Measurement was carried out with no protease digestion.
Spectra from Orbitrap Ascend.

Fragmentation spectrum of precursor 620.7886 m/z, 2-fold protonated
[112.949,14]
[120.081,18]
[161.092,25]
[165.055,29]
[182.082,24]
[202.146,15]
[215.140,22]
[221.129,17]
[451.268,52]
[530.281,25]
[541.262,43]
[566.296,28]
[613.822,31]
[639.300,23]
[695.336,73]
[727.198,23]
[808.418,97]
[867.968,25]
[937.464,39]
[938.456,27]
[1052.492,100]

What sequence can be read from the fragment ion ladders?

At charge 2+, a precursor m/z of 620.7886 gives a neutral mass of 1239.563 Da.

For the y series, read from the C-terminus and start from water plus a proton (19.018):
y1 182.082: +163.064 = Y
y3 451.268: +269.186 = a gap that could be L/I + R
y4 566.296: +115.028 = D
y5 695.336: +129.040 = E
y6 808.418: +113.082 = L/I
y7 937.464: +129.046 = E
y8 1052.492: +115.028 = D
The last y ion falls 188.08 short of MH+, which corresponds to a gap that could be G + M, or S + T

These steps get as far as [188.08]DELED[269.186]Y, leaving the gaps open. L = Leu or Ile.

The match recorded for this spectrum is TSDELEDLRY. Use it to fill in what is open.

TS weighs 188.080, for the gap of 188.08.
LR weighs 269.185, for the gap of 269.186.
Calculated mass 1239.562 Da; observed 1239.563 Da.

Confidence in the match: very strong
Explained peaks:
161.092,a2
182.082,y1
451.268,y3
566.296,y4
695.336,y5
808.418,y6
937.464,y7
1052.492,y8